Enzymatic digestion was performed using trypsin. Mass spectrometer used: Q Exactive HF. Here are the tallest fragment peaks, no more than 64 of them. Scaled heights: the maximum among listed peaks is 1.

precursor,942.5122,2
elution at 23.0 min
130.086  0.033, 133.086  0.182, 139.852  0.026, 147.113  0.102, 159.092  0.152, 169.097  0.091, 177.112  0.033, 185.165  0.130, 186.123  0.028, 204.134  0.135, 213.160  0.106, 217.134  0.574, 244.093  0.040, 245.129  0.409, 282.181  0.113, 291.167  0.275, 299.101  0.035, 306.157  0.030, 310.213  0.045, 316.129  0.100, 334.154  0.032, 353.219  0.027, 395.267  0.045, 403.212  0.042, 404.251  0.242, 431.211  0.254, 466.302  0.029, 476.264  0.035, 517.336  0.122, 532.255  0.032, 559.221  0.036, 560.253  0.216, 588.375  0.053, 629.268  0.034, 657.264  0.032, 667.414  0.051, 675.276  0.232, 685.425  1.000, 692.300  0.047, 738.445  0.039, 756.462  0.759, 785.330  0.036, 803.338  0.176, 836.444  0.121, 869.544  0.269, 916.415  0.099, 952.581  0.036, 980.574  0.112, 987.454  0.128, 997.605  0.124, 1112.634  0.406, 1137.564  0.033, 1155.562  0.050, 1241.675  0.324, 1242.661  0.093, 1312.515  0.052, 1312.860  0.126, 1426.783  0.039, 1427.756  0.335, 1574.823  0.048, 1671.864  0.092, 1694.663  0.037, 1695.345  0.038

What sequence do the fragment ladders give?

The precursor at m/z 942.5122, charge 2+, has a neutral mass of 1883.010 Da.

y ions read from the C-terminal end; the starting point is water plus a proton (19.018):
y1 147.113: +128.095 = K
y2 204.134: +57.021 = G
y3 291.167: +87.033 = S
y4 404.251: +113.084 = L/I
y5 517.336: +113.085 = L/I
y6 588.375: +71.039 = A
y7 685.425: +97.050 = P
y8 756.462: +71.037 = A
y9 869.544: +113.082 = L/I
y10 997.605: +128.061 = Q
y11 1112.634: +115.029 = D
y12 1241.675: +129.041 = E
y13 1427.756: +186.081 = W
y14 1574.823: +147.067 = F
y15 1671.864: +97.041 = P
From the final y ion to the full peptide (MH+): 212.15 = tentatively L/I + V, order unknown

Take a proton (1.007) as the start and read the b series from the N-terminus:
b2 213.160: +212.153 = tentatively L/I + V, order unknown
b3 310.213: +97.053 = P

Result: [gap 212.153]PFWEDQLAPALLSGK, incomplete where a mass is shown. Each L may be isoleucine.

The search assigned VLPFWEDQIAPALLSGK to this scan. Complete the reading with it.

- VL: calculated 212.152, observed 212.153
Peptide mass: 1883.019 Da (calculated).

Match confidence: 0.99
Peak identities: y7 685.425 | y8 756.462 | int. PF-28 217.134 | int. PF 245.129 | y11 1112.634 | y13 1427.756 | y12 1241.675 | y3 291.167 | y9 869.544 | int. PFW 431.211 | y4 404.251 | int. PFWED 675.276 | int. PFWE 560.253 | int. PFWEDQ 803.338 | immonium W 159.092 | y2 204.134 | a2 185.165 | y10 997.605 | y5 517.336 | y15^2+ 836.444 | int. IAP 282.181 | y10-17 980.574 | b2 213.160 | y1 147.113 | int. WE 316.129 | y15 1671.864 | int. AP 169.097 | y6 588.375 | y7-18 667.414 | y14 1574.823 | int. PALL 395.267 | b3 310.213 | int. DQ 244.093 | y8-18 738.445 | y1-17 130.086 | int. FW 334.154 | y2-18 186.123 | int. IAPA 353.219